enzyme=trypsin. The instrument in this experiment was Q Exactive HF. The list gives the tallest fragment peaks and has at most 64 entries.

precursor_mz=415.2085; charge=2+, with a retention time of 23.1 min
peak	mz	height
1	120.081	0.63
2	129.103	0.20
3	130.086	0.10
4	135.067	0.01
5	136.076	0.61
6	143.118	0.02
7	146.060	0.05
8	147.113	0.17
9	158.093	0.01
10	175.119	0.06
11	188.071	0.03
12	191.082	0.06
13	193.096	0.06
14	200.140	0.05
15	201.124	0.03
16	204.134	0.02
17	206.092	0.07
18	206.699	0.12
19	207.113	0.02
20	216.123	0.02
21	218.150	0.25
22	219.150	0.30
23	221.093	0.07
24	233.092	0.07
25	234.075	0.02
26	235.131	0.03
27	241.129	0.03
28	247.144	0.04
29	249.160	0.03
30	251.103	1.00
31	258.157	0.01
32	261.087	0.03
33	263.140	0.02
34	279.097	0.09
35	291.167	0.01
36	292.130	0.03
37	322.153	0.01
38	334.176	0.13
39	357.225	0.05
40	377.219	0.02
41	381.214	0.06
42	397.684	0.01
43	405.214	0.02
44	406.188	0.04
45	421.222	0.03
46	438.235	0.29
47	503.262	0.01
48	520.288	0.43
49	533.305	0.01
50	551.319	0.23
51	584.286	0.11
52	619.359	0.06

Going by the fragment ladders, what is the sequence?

The 2+ precursor at m/z 415.2085 corresponds to a neutral mass of 828.402 Da.

Beginning at water plus a proton (19.018), read the y ions from the C-terminus:
y1 147.113: +128.095 = K
y2 218.150: +71.037 = A
y3 381.214: +163.064 = Y
y4 438.235: +57.021 = G
y5 551.319: +113.084 = L/I
From the end of the y ladder to the whole peptide (MH+): 278.09 = a gap (could be D + Y, or F + M, or M + M(+15.99), in either order)

What the steps support is <278.09>LGYAK; they leave the rest open. L is written for L/I.

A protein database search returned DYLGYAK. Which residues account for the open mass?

- DY: calculated 278.090, observed 278.09
Total: 828.402 Da calculated, 828.402 Da from the precursor.

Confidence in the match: 99%
Peak assignments: a(2) (251.103), Y immonium (136.076), y(4) (438.235), y(2) (218.150), y(5) (551.319), y(1)-H2O (129.103), y(1) (147.113), int YLG (334.176), y(1)-NH3 (130.086), b(2) (279.097), int GY (221.093), y(3) (381.214), int GY-CO (193.096), y(2)-H2O (200.140), b(2)-H2O (261.087), int GYA (292.130), y(2)-NH3 (201.124), int LGYA (405.214)